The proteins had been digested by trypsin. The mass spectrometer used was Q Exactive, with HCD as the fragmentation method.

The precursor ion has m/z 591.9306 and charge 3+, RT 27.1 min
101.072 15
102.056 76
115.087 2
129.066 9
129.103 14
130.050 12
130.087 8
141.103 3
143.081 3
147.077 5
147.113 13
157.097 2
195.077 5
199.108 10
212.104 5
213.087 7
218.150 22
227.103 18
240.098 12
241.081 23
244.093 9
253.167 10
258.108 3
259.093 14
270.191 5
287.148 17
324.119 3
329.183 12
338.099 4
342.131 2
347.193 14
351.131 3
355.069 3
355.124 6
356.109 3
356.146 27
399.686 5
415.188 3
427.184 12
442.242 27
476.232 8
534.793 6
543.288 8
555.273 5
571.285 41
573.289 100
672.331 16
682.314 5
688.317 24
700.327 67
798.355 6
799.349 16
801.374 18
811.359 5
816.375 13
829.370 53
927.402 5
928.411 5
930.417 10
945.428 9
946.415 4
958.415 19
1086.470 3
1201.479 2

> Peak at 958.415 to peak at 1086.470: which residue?
Between the peaks lies a gap of 128.055, matching glutamine (Q), for which the residue mass is 128.059.

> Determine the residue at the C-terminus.
Lysine (K).

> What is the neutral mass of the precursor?
Using (m/z − 1.00728) × 3, the mass is 1772.770 Da.

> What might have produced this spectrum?
LRGDEEEEQDPEEAK
Estimated probability: 0.99

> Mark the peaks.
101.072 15 imm(Q)
102.056 76 imm(E)
115.087 2 ?
129.066 9 ?
129.103 14 y1-H2O
130.050 12 ?
130.087 8 y1-NH3
141.103 3 ?
143.081 3 ?
147.077 5 ?
147.113 13 y1
157.097 2 ?
195.077 5 ?
199.108 10 int(PE-CO)
212.104 5 ?
213.087 7 int(DP)
218.150 22 y2
227.103 18 int(PE)
240.098 12 int(EQ-H2O)
241.081 23 int(EE-H2O)
244.093 9 int(QD)
253.167 10 b2-NH3
258.108 3 int(EQ)
259.093 14 int(EE)
270.191 5 b2
287.148 17 y5^2
324.119 3 int(DPE-H2O)
329.183 12 y3-H2O
338.099 4 ?
342.131 2 int(DPE)
347.193 14 y3
351.131 3 ?
355.069 3 ?
355.124 6 ?
356.109 3 ?
356.146 27 int(PEE)
399.686 5 y7-H2O^2
415.188 3 b7^2
427.184 12 int(PEEA)
442.242 27 b4
476.232 8 y4
534.793 6 ?
543.288 8 a5
555.273 5 y5-H2O
571.285 41 b5
573.289 100 y5
672.331 16 a6
682.314 5 b6-H2O
688.317 24 y6
700.327 67 b6
798.355 6 ?
799.349 16 y7-NH3
801.374 18 a7
811.359 5 b7-H2O
816.375 13 y7
829.370 53 b7
927.402 5 y8-H2O
928.411 5 y8-H2O+i
930.417 10 a8
945.428 9 ?
946.415 4 ?
958.415 19 b8
1086.470 3 b9
1201.479 2 ?

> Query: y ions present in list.
y1, y2, y3, y4, y5, y6 and y7.